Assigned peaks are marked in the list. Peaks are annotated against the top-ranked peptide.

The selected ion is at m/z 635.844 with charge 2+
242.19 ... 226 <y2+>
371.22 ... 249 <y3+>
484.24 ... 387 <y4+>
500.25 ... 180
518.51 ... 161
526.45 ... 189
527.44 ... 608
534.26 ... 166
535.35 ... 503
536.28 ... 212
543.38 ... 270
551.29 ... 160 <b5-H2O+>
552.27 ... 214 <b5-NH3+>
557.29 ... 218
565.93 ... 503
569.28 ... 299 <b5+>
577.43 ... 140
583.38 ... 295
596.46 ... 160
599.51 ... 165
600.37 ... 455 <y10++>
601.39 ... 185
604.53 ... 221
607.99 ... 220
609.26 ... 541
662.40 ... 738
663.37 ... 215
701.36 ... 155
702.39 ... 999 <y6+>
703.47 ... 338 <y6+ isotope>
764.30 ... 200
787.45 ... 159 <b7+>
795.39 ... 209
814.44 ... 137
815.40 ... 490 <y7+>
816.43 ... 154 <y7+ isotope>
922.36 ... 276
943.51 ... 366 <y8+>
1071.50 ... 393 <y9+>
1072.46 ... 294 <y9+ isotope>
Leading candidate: AQQQLAFLEGR(+10.01) - 0.99
Modified residues: a heavy SILAC label on R11; Calculated mass: 1269.6705 Da; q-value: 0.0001; Protein match: Coiled-coil and C2 domain-containing protein 1A (CC2D1A, Q6P1N0); Protein positions: 490-500; Species: Homo sapiens; Order taken from the database: A6-F7, G10-R11

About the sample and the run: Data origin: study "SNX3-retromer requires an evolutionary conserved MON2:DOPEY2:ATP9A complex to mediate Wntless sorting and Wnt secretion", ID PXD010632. The sample originates from Homo sapiens. Sample details: strain: RPE-1; material: cell lysate; extract: GFP nanotrap immunoprecipitation; silac channels: GFP (light), GFP-SNX3 (medium), GFP-SNX12 (heavy). The enzyme used for digestion was trypsin. Instrument: LTQ Orbitrap Velos (fragmentation by CID). MS2 resolution: low (0.5 m/z tolerance).